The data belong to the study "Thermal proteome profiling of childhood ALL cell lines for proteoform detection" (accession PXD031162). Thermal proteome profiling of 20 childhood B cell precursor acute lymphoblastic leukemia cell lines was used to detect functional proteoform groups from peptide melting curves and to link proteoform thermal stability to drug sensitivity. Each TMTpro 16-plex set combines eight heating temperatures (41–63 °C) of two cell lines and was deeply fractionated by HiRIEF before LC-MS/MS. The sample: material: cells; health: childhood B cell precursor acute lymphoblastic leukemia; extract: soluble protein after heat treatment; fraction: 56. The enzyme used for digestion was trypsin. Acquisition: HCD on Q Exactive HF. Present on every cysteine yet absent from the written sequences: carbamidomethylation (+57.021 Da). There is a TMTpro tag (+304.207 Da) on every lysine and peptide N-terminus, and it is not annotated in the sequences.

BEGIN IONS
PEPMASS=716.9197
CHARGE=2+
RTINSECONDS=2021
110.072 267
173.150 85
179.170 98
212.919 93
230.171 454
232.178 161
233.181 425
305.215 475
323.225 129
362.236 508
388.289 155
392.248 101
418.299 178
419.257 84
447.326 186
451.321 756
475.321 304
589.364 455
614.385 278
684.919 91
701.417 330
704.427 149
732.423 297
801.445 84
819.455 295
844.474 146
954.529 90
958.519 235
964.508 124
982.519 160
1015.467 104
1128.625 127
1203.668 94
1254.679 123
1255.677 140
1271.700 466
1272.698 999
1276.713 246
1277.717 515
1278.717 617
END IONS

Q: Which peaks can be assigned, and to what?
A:
451.321 y1+
614.385 y2+
701.417 y3+
844.474 y4+
958.519 y5+
362.236 b1+
475.321 b2+
589.364 b3+
732.423 b4+
819.455 b5+
982.519 b6+
801.445 b5-H2O+
964.508 b6-H2O+
447.326 a2+
704.427 a4+
954.529 a6+
305.215 cleaved tag

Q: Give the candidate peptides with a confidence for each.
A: GINE[Methyl]SYK
Conf.: 0.90

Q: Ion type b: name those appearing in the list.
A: b1, b2, b3, b4, b5 and b6.

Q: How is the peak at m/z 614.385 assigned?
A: The identity of the m/z 614.385 peak is y2+: the last 2 residues (YK), charge 1+.

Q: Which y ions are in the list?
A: y1, y2, y3, y4 and y5.